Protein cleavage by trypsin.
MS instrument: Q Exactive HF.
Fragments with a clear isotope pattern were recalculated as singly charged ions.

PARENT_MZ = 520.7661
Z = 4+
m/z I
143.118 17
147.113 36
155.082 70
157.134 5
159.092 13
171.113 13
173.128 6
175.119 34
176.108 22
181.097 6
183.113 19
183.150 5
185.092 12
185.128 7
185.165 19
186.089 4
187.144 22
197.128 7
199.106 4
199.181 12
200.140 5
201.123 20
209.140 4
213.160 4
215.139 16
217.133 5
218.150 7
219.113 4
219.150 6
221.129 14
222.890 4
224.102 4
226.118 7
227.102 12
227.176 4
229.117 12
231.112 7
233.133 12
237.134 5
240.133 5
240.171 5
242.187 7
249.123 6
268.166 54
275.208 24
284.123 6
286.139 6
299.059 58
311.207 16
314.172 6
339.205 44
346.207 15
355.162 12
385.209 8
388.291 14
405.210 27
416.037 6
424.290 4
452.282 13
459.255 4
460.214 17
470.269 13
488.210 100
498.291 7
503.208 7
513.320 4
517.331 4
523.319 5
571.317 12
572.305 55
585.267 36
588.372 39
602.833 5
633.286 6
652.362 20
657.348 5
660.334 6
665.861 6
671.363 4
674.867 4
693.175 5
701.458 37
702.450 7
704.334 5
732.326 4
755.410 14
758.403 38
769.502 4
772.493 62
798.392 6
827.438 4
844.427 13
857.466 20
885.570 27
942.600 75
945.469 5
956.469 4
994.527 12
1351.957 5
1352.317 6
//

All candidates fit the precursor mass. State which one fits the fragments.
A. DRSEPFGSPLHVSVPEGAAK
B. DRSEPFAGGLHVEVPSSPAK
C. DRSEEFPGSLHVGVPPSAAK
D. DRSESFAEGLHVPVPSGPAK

A; DRSEPFGSPLHVSVPEGAAK. Matches among the b and y ions: 13 for A, 6 for B, 4 for C and 4 for D.

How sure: confident
Labelled peaks:
m/z 488.210: b4
m/z 572.305: y6
m/z 758.403: y8
m/z 147.113: y1
m/z 585.267: b5
m/z 857.466: y9
m/z 201.123: y2-17
m/z 460.214: a4
m/z 346.207: y4
m/z 994.527: y10
m/z 355.162: internal PEGA
m/z 218.150: y2
m/z 284.123: internal PEG
m/z 665.861: y14-18^2
m/z 200.140: y2-18
m/z 602.833: y12^2
m/z 704.334: a6
m/z 732.326: b6
m/z 674.867: y14^2
m/z 671.363: y7